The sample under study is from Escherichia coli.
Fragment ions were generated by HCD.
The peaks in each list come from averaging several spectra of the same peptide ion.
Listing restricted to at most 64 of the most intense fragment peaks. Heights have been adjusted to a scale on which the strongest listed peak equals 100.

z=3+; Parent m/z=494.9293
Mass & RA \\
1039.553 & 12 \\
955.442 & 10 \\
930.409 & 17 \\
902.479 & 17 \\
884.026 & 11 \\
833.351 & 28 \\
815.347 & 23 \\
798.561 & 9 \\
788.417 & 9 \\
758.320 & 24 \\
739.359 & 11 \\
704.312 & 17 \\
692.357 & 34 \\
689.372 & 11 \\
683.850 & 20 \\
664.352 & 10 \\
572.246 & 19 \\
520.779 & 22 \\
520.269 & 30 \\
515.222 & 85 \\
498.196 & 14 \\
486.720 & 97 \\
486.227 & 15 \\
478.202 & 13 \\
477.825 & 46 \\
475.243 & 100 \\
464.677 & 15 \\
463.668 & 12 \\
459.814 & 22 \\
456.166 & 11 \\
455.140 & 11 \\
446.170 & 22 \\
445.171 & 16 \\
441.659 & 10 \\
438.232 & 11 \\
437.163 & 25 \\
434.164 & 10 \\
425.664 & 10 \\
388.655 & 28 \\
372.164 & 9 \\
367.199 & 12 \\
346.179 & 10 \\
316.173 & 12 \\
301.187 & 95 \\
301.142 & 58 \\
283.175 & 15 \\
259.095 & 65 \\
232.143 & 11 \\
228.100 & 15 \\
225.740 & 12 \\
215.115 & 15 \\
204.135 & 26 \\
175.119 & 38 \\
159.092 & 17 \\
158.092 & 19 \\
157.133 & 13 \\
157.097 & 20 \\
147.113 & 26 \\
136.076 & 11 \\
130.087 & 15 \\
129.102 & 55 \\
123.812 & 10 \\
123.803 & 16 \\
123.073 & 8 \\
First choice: VGSTVHNVEMKPGK
Confidence: 99%
Modifications: none; Protein's organism: Escherichia coli
Peaks accounted for: [(147.113, "y1 +K"), (204.135, "y2 +G"), (301.187, "y3 +P"), (689.372, "y6 +EMK"), (902.479, "y8 +NV"), (520.269, "y9²⁺ +H"), (692.357, "y13²⁺"), (157.097, "b2 +VG"), (130.087, "y1-NH3"), (283.175, "y3-H2O"), (683.850, "y13-NH3²⁺"), (129.102, "a2"), (520.779, "y9²⁺+i")]